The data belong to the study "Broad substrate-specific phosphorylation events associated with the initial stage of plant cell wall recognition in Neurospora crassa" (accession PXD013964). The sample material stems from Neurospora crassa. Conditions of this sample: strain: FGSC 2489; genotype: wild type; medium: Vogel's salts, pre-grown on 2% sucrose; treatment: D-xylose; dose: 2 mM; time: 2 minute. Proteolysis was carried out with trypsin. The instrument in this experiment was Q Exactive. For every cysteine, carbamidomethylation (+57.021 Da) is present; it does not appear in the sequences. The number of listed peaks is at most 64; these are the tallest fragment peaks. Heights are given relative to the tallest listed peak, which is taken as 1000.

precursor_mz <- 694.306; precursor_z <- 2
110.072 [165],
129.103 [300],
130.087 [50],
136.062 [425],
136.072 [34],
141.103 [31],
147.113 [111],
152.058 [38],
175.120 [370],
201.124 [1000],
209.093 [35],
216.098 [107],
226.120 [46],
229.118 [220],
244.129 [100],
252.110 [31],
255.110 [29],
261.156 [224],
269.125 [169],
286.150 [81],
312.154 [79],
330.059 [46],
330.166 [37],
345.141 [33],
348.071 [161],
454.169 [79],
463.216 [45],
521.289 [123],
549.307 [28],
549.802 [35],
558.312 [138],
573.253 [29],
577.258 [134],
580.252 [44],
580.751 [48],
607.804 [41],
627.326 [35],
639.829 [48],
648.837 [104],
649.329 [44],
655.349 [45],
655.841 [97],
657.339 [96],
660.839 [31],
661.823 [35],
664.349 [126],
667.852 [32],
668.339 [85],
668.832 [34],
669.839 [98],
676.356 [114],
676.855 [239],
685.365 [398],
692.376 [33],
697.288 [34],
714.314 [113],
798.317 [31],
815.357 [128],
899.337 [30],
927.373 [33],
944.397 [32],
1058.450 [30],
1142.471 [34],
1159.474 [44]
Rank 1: DITNETHNSDNK 99%
Elemental formula: C54H86N18O25
Calculated mass: 1386.6012 Da
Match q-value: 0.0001
From protein: Grp1p (NCU07735, Q7S8Q6)
Location: 192-203
Protein's organism: Neurospora crassa
Neutral mass: 1386.597 Da
Order not fixed by the main ion series: D1-I2, N4-E5, S9-D10
Marked peaks:
110.072 [165] <imm H>,
129.103 [300] <y1-H2O>,
130.087 [50] <y1-NH3>,
136.062 [425] <?>,
136.072 [34] <?>,
141.103 [31] <?>,
147.113 [111] <y1>,
152.058 [38] <?>,
175.120 [370] <?>,
201.124 [1000] <a2>,
209.093 [35] <?>,
216.098 [107] <?>,
226.120 [46] <?>,
229.118 [220] <b2>,
244.129 [100] <y2-NH3>,
252.110 [31] <?>,
255.110 [29] <?>,
261.156 [224] <y2>,
269.125 [169] <?>,
286.150 [81] <?>,
312.154 [79] <b3-H2O>,
330.059 [46] <?>,
330.166 [37] <b3>,
345.141 [33] <int TNE>,
348.071 [161] <?>,
454.169 [79] <int HNSD>,
463.216 [45] <y4>,
521.289 [123] <?>,
549.307 [28] <?>,
549.802 [35] <?>,
558.312 [138] <?>,
573.253 [29] <b5>,
577.258 [134] <y5>,
580.252 [44] <y10^2>,
580.751 [48] <y10^2+i>,
607.804 [41] <?>,
627.326 [35] <?>,
639.829 [48] <?>,
648.837 [104] <?>,
649.329 [44] <?>,
655.349 [45] <?>,
655.841 [97] <?>,
657.339 [96] <?>,
660.839 [31] <?>,
661.823 [35] <?>,
664.349 [126] <?>,
667.852 [32] <?>,
668.339 [85] <?>,
668.832 [34] <?>,
669.839 [98] <?>,
676.356 [114] <?>,
676.855 [239] <?>,
685.365 [398] <?>,
692.376 [33] <?>,
697.288 [34] <y6-NH3>,
714.314 [113] <y6>,
798.317 [31] <?>,
815.357 [128] <y7>,
899.337 [30] <?>,
927.373 [33] <y8-NH3>,
944.397 [32] <?>,
1058.450 [30] <y9>,
1142.471 [34] <y10-NH3>,
1159.474 [44] <?>